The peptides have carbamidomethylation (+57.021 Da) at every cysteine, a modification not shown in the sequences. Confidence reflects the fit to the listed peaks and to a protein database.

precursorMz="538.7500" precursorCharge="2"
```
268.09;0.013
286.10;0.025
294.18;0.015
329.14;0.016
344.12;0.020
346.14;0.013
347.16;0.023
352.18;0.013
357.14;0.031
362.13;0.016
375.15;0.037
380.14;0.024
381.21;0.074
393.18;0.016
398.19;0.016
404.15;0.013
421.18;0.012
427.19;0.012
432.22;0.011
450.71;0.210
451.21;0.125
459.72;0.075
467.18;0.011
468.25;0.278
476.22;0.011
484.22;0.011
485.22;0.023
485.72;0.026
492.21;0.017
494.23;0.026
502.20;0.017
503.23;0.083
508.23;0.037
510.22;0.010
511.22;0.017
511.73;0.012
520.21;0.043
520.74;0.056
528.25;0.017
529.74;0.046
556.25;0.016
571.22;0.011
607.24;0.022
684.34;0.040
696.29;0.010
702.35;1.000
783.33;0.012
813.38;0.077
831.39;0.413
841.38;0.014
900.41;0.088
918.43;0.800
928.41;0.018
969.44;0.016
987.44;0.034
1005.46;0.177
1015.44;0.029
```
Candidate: ASSEYASSFK
Reliability: 99%
Also possible: -
PTMs: none
Elemental formula: C47H69N11O18
Monoisotopic mass: 1075.4822 Da
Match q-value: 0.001
Precursor neutral mass: 1075.485 Da
Order taken from the database: Y5-A6, F9-K10
Fragment assignments: 294.18 = y_2; 347.16 = a_4; 357.14 = b_4-H2O; 375.15 = b_4; 380.14 = int. SEY; 381.21 = y_3; 393.18 = int. ASSF; 450.71 = y_8-H2O^2; 451.21 = y_8-NH3^2; 459.72 = y_8^2; 467.18 = int. SSEY; 468.25 = y_4; 494.23 = y_9-H2O^2; 503.23 = y_9^2; 520.21 = b_5-H2O; 529.74 = parent-H2O^2; 684.34 = y_6-H2O; 696.29 = b_7; 702.35 = y_6; 783.33 = b_8; 813.38 = y_7-H2O; 831.39 = y_7; 900.41 = y_8-H2O; 918.43 = y_8; 987.44 = y_9-H2O; 1005.46 = y_9

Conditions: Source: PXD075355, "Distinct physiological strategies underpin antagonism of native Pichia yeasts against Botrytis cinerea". The study's record names Pichia kudriavzevii and Pichia kluyveri. Experimental condition: material: cells from culture; treatment: mono-culture. Peptides were generated by digestion with trypsin. Measured on timsTOF Pro.